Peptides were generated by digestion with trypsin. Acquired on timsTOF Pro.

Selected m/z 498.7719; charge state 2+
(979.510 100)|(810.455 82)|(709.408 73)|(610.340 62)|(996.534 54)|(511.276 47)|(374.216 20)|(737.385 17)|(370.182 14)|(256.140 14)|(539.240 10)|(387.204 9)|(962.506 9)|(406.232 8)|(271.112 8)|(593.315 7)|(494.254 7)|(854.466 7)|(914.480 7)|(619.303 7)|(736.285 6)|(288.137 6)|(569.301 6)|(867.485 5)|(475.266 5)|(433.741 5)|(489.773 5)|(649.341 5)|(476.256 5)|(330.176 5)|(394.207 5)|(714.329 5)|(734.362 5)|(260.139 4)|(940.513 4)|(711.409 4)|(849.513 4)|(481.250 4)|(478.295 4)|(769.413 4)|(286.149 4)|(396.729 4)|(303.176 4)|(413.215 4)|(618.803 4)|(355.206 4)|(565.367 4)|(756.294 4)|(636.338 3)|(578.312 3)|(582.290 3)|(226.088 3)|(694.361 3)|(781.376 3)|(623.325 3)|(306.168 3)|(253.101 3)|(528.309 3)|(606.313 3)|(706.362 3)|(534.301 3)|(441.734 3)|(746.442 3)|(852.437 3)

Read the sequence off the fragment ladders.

The precursor has m/z 498.7719 and charge 2+, which gives a neutral mass of 995.529 Da.

Start at 19.018 (water plus a proton) and follow the y series from the C-terminus:
y? 303.176: +284.158 = possibly Q + R
y? 374.216: +71.040 = A
y? 511.276: +137.060 = H
y? 610.340: +99.064 = V
y? 709.408: +99.068 = V
y? 810.455: +101.047 = T
Last y ion to MH+: 186.08 = W

Series: b; read from: N-terminus; start: a proton (1.007):
b2 288.137: +287.130 = possibly M + R, or T + W
b3 387.204: +99.067 = V
b5 623.325: +236.121 = possibly H + V
b6 694.361: +71.036 = A
MH+ less water exceeds the last b ion by 284.16, corresponding to possibly Q + R

Sequence with mass gaps: WTVVHA[gap 284.158].

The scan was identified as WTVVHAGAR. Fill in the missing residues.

Gap 284.158 -> GAR (284.160)
Calculated mass 995.530 Da; observed 995.529 Da.

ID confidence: secure
Fragment assignments: y3 +GAR at 303.176; y4 +A at 374.216; y5 +H at 511.276; y5²⁺ at 256.140; y6 +V at 610.340; y7 +V at 709.408; y7²⁺ at 355.206; y8 +T at 810.455; b2 +WT at 288.137; b3 +V at 387.204; b5 +VH at 623.325; b6 +A at 694.361; y3-NH3 at 286.149; y5-NH3 at 494.254; y6-NH3 at 593.315; y8-H2O²⁺ at 396.729; a2 at 260.139; prec-H2O²⁺ at 489.773; prec at 996.534